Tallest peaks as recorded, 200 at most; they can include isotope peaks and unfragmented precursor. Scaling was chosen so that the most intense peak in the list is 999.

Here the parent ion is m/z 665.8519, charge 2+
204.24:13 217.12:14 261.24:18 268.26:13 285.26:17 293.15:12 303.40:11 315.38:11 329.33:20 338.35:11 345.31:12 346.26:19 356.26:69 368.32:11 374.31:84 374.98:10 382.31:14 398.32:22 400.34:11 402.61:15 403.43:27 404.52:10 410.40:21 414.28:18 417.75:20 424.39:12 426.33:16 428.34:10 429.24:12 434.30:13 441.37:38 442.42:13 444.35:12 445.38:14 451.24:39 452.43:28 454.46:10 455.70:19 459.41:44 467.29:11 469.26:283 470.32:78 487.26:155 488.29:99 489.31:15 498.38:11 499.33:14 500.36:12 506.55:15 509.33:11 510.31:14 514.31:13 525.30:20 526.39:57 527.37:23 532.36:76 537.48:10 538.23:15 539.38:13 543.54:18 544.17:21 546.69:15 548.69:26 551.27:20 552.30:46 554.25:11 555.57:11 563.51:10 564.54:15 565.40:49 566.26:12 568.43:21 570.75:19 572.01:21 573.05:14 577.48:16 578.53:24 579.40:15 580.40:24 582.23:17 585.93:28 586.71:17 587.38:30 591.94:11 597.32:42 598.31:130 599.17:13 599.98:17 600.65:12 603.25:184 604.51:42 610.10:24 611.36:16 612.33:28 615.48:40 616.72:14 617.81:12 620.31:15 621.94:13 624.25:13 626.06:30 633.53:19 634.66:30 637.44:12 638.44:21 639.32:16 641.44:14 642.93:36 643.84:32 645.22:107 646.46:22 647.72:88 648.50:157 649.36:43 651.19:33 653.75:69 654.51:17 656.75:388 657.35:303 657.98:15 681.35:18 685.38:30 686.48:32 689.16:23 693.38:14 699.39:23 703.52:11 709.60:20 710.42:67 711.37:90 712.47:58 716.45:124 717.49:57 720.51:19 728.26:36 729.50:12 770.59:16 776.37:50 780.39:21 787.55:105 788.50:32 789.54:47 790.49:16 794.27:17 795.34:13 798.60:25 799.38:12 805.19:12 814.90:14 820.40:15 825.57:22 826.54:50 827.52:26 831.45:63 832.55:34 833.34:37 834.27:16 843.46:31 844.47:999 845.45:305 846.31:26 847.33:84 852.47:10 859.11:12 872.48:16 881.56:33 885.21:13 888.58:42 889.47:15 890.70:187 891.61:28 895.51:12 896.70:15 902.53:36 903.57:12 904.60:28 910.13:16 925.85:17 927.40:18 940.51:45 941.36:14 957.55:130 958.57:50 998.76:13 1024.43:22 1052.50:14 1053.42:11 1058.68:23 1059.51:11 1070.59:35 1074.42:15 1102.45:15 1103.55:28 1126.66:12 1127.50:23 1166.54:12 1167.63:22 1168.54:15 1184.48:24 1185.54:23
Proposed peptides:
1. ASNTIGALDNLNK - high, 99%
Modified residues: none | Molecular formula: C55H95N17O21 | Precursor mass error: +0.3 ppm | Matched intensity: 45% | Bond coverage: 9 of 12 | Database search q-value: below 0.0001 | Residues whose order the peaks leave open: A1-N3, N12-K13
Fragment assignments:
374.31  y3
469.26  b5-H2O
487.26  b5
488.29  y4
489.31  y4 iso1
526.39  b6-H2O
597.32  b7-H2O
598.31  b7-NH3
599.17  b7-NH3 iso1
603.25  y5
615.48  b7
656.75  parent-H2O 2+
699.39  y6-NH3
710.42  b8-H2O
711.37  b8-NH3
716.45  y6
717.49  y6 iso1
787.55  y7
788.50  y7 iso1
843.46  b9
844.47  y8
845.45  y8 iso1
957.55  y9
958.57  y9 iso1
1058.68  y10
1059.51  y10 iso1
1070.59  b11
1167.63  b12-NH3
1168.54  b12-NH3 iso1

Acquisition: Species in the dataset: Bathymodiolus thermophilus and Bathymodiolus azoricus. The sample: material: gill tissue. The enzyme used for digestion was trypsin. Fragment masses are of low resolution, good to about 0.5 m/z.